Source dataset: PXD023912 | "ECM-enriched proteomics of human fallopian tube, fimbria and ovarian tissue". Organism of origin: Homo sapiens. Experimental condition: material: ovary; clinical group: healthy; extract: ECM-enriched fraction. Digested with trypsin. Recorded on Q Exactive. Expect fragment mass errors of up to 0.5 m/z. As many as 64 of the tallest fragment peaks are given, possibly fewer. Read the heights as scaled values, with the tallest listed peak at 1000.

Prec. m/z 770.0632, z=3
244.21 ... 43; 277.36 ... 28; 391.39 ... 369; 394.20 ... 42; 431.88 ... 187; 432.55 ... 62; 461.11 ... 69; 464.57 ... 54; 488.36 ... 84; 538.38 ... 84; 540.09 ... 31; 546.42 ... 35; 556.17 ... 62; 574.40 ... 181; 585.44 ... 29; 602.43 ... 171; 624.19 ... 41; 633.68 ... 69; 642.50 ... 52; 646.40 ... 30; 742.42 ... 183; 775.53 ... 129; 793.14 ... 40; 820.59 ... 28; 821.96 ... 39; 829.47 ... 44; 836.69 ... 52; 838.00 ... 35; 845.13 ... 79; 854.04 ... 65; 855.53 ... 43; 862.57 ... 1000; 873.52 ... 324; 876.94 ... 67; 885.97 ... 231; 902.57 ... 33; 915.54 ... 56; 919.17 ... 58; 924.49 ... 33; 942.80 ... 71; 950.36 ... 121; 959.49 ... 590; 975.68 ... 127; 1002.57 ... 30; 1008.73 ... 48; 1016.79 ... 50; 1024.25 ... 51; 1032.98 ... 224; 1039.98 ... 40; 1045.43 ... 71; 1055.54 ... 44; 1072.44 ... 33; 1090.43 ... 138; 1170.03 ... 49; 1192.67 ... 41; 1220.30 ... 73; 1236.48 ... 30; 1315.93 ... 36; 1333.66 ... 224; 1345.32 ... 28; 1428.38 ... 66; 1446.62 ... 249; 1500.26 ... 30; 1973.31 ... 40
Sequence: IYDPLGTISEEDLPNLFFPK (0.99)
Calculated mass: 2307.1675 Da | Matched intensity: 71% | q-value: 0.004 | Protein: Olfactomedin-like protein 1 (OLFML1, Q6UWY5) | Residues: 344-363 | Species: Homo sapiens | Measured neutral mass: 2307.168 Da | Cleavage: one end was not made by the enzyme
Peak annotations:
| m/z | ion |
|---|---|
| 862.57 | y7 |
| 959.49 | b17++ or y17++ |
| 391.39 | y3 |
| 873.52 | b8 |
| 1446.62 | b13 |
| 885.97 | b16++ |
| 1032.98 | b18++ |
| 1333.66 | b12 |
| 431.88 | y7++ |
| 742.42 | b7-H2O |
| 574.40 | a5 |
| 602.43 | b5 |
| 975.68 | y8 |
| 950.36 | y17-H2O++ or b17-H2O++ |
| 538.38 | y4 |
| 488.36 | y8++ |
| 845.13 | y15-H2O++ |
| 854.04 | y15++ |
| 1024.25 | b18-H2O++ |
| 1016.79 | y18++ |
| 829.47 | b15++ |
| 244.21 | y2 |
| 855.53 | b8-H2O |
| 820.59 | b15-H2O++ |
| 277.36 | b2 |